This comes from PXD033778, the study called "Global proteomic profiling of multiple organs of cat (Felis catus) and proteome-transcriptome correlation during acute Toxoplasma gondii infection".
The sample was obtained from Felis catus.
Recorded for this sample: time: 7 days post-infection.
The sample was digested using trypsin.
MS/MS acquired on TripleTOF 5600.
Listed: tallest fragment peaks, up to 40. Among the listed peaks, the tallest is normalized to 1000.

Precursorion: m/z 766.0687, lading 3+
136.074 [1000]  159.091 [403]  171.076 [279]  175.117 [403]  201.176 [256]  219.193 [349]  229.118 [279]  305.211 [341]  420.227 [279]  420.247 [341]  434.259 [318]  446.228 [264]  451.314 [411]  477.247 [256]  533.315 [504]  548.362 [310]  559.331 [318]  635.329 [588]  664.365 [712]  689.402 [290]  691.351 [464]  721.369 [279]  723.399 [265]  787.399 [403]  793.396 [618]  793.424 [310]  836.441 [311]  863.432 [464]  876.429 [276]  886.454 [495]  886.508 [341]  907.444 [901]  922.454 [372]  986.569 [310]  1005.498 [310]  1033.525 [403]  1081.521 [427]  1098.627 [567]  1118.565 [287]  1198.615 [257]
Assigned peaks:
175.117 y1 +R
446.228 y4 +AAE
787.399 y7 +NNL
886.454 y8 +V
1098.627 y10 +IV
420.247 b1 +(+304.21)-D
533.315 b2 +L
664.365 b3 +M
793.396 b4 +E
907.444 b5 +N
136.074 imm Y
305.211 tag ion
Best candidate: (+304.21)-DLMENYQIVVNNLAAER (99%)
Modified residues: an iTRAQ 8-plex tag on the N-terminus; Chemical formula: C92[13C]7H162N27[15N]O32S; Calculated mass: 2295.1836 Da; Mass error: +0.3 ppm; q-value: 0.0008; From protein: Myosin IXB (MYO9B, A0ABI8A481); Residues: 1566-1582; Protein's organism: Felis catus; Stretches of unproven order: Y6-Q7, I8-V9, N11-L13, A14-E16